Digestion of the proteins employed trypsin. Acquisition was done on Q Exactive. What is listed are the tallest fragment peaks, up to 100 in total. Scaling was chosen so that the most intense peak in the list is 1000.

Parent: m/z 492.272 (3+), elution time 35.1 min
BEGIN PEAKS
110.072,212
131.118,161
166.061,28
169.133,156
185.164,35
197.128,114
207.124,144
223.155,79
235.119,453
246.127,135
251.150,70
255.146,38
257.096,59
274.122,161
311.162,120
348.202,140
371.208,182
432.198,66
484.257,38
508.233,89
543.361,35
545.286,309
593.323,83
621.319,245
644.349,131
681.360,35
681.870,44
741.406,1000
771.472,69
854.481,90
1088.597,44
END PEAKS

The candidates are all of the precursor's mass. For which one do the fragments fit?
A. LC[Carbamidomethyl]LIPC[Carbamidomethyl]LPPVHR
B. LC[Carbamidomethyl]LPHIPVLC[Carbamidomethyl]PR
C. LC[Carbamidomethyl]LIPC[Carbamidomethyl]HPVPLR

Answer: B, LC[Carbamidomethyl]LPHIPVLC[Carbamidomethyl]PR.

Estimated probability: 99%
Matched peaks: y(3) (432.198), y(4) (545.286), y(5) (644.349), y(6) (741.406), y(6)^2 (371.208), y(7) (854.481), y(9) (1088.597), y(11)^2 (681.360), b(2) (274.122), b(4) (484.257), b(5) (621.319), b(5)^2 (311.162), y(2)-NH3 (255.146), b(10)-H2O^2 (593.323), a(2) (246.127), internal PV-CO (169.133), internal PV (197.128), internal PH-CO (207.124), internal HI-CO (223.155), internal PH (235.119), internal HI (251.150), internal LPH (348.202), internal C[Carbamidomethyl]LPH (508.233), Imm-H (110.072)